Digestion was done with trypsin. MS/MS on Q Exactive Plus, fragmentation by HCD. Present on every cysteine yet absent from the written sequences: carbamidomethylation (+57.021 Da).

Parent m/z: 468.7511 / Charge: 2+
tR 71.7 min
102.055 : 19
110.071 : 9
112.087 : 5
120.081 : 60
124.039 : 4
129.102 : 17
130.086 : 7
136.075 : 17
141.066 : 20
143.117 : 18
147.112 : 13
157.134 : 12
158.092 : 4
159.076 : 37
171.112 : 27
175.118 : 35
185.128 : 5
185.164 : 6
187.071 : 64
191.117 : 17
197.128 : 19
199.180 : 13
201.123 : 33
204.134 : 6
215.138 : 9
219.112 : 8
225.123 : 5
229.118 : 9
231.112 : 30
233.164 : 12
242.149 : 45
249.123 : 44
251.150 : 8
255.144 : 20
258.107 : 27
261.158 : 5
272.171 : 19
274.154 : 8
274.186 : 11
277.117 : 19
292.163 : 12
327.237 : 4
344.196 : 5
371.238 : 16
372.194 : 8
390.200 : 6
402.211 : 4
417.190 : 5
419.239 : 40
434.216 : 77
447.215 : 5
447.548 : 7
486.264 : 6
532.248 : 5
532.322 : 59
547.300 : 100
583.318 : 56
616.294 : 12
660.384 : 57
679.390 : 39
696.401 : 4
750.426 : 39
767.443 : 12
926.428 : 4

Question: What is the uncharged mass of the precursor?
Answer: 935.488 Da, obtained as 2 × (m/z − 1.00728).

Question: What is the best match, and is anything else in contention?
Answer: GEAFIFPR (0.99)

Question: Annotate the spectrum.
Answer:
187.071	b2
120.081	imm(F)
532.322	y4
419.239	y3
750.426	y6
679.390	y5
159.076	a2
175.118	y1
258.107	b3
255.144	y2-NH3
272.171	y2
102.055	imm(E)
112.087	imm(R-NH3)
402.211	y3-NH3
158.092	y1-NH3
Probably co-isolated: GLALPDVPR, 2+, precursor 469.28. Ions: b2 171.112, b3 242.149, y3 371.238, y4 486.264, y5 583.318, y6 696.401, y7 767.443